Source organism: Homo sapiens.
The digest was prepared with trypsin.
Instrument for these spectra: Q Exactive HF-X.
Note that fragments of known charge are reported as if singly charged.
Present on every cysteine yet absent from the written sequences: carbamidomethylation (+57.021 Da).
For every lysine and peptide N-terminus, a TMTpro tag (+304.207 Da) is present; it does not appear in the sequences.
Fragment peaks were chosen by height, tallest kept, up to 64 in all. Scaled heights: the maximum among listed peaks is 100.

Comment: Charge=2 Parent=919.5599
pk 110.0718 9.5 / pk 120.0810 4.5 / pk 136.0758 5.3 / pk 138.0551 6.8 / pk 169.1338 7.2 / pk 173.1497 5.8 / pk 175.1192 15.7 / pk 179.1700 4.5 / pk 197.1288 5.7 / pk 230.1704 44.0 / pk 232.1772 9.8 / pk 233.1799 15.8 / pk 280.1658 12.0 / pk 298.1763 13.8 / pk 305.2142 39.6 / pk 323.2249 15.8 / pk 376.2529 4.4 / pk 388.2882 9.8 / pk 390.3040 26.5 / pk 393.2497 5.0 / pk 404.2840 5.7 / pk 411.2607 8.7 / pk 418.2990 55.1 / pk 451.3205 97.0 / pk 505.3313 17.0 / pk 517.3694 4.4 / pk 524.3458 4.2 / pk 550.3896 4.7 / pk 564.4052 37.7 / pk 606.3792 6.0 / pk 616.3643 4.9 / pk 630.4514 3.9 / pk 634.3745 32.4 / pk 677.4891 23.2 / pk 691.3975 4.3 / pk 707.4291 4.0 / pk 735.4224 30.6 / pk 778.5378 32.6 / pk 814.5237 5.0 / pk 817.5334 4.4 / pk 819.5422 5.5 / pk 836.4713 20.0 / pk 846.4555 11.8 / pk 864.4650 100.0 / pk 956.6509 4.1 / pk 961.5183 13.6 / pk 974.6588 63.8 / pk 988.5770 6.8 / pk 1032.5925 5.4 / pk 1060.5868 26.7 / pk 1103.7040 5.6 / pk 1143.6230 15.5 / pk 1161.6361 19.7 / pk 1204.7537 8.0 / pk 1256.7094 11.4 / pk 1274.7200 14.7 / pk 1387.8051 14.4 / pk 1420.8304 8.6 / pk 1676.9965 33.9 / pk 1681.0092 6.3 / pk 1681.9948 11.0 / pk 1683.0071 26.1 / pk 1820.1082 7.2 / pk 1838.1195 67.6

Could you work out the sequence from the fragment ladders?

The precursor's neutral mass is 1837.105 Da, given m/z 919.5599 and charge 2+.

y ions in order from the C-terminus, measured from water plus a proton (19.018):
y1 451.3205: +432.3027 = K(+304.21)
y2 564.4052: +113.0847 = L/I
y3 677.4891: +113.0839 = L/I
y4 778.5378: +101.0487 = T
y6 974.6588: +196.1210 = a gap that fits P + V (order open)
y7 1103.7040: +129.0452 = E
y8 1204.7537: +101.0497 = T
y10 1420.8304: +216.0767 = a gap that fits D + T, or E + S (order open)
The whole peptide (MH+) lies 417.28 above the last y ion, matching L/I with the terminal +304.21

The b-ion series, read from the N-terminus, with a start of 1.007 (one proton):
b1 418.2990: +417.2917 = L/I with the terminal +304.21
b2 505.3313: +87.0323 = S
b3 634.3745: +129.0432 = a gap consistent with E
b4 735.4224: +101.0479 = T
b5 864.4650: +129.0426 = E
b6 961.5183: +97.0533 = P
b7 1060.5868: +99.0685 = V
b8 1161.6361: +101.0493 = T
b9 1274.7200: +113.0839 = L/I
b10 1387.8051: +113.0851 = L/I
Delta mass, final b ion to full peptide (MH+ minus water): 432.30 = K(+304.21)

Putting the steps together: LS[gap 129.0432]TEPVTLLK. This is not a full sequence. L stands for leucine or isoleucine, which have the same mass.

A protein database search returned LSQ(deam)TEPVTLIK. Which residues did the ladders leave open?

129.0432 Da is Q(deam), whose residues add up to 129.043.
Its calculated mass is 1837.106 Da, and the precursor gives 1837.105.

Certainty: 0.99
Peak annotations: 864.4650 b5, 451.3205 y1, 1838.1195 p, 974.6588 y6, 418.2990 b1, 305.2142 cleaved tag, 564.4052 y2, 778.5378 y4, 634.3745 b3, 735.4224 b4, 1060.5868 b7, 390.3040 a1, 677.4891 y3, 836.4713 a5, 1161.6361 b8, 505.3313 b2, 1143.6230 b8-H2O, 1274.7200 b9, 1387.8051 b10, 298.1763 internal PVT, 961.5183 b6, 280.1658 internal PVT-H2O, 846.4555 b5-H2O, 1256.7094 b9-H2O, 411.2607 internal PVTL, 1420.8304 y10, 1204.7537 y8, 169.1338 internal PV-CO, 606.3792 a3, 197.1288 internal PV, 1103.7040 y7, 1032.5925 a7, 616.3643 b3-H2O, 524.3458 internal PVTLI, 956.6509 y6-H2O, 707.4291 a4